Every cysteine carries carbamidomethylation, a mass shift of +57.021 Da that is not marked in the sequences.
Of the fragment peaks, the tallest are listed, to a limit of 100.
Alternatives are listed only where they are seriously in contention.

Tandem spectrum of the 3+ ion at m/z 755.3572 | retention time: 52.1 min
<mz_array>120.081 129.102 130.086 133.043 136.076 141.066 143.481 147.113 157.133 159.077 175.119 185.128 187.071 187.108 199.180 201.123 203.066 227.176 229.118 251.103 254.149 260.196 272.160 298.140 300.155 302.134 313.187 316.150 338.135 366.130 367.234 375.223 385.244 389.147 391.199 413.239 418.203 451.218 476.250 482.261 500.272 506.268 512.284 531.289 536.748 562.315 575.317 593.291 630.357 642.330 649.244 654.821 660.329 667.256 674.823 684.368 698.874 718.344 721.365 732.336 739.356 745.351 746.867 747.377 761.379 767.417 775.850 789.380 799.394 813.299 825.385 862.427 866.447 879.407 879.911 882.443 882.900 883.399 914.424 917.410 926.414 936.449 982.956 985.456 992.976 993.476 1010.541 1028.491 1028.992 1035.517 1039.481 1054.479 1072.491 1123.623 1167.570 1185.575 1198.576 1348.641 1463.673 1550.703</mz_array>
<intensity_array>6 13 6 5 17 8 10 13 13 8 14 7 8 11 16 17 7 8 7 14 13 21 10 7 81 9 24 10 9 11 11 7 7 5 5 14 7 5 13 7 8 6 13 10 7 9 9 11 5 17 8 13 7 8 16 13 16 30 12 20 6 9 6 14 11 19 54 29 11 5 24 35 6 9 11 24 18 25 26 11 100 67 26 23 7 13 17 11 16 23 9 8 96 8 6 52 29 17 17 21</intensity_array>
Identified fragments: 147.113 [y1 +K], 260.196 [y2 +L], 375.223 [y3 +D], 512.284 [y4 +H], 684.368 [y6 +TA], 799.394 [y7 +D], 914.424 [y8 +D], 985.456 [y9 +A], 1072.491 [y10 +S], 536.748 [y10++], 1185.575 [y11 +I], 593.291 [y11++], 1348.641 [y12 +Y], 674.823 [y12++], 1463.673 [y13 +N(deam)], 732.336 [y13++], 1550.703 [y14 +S], 775.850 [y14++], 825.385 [y15++ +V], 882.900 [y16++ +D], 926.414 [y17++ +S], 982.956 [y18++ +L], 187.071 [b2 +AD], 300.155 [b3 +L], 413.239 [b4 +L], 500.272 [b5 +S], 129.102 [y1-H2O], 130.086 [y1-NH3], 391.199 [y7-H2O++], 1054.479 [y10-H2O], 1167.570 [y11-H2O], 917.410 [y17-H2O++], 482.261 [b5-H2O], 159.077 [a2], 272.160 [a3], 385.244 [a4], 187.108 [int. VS], 199.180 [int. LL-CO], 201.123 [int. LS], 203.066 [int. SD], 227.176 [int. LL], 229.118 [int. DL], 298.140 [int. LSD-H2O], 302.134 [int. SDV], 316.150 [int. LSD], 366.130 [int. SN(deam)Y], 136.076 [immonium Y], 883.399 [y16++ isotope]
Ranking: {"ADLLSDVSN(deam)YISADDTAHDLK": "near certain"}
Formula: C96H150N24O39 | Monoisotopic mass: 2263.0492 Da | Error: +0.3 ppm | Backbone bonds with an ion: 18 of 20 | Protein's organism: Caenorhabditis elegans | Measured neutral mass: 2263.050 Da

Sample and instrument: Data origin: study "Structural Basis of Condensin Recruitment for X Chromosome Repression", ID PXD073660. Species of origin: Caenorhabditis elegans. Sample details: treatment: BS3 cross-linking; dose: 0.5 mM BS3; extract: in-gel trypsin digest of cross-linked bands. Proteolytic enzyme: trypsin. What were the spectra measured on? Orbitrap Ascend.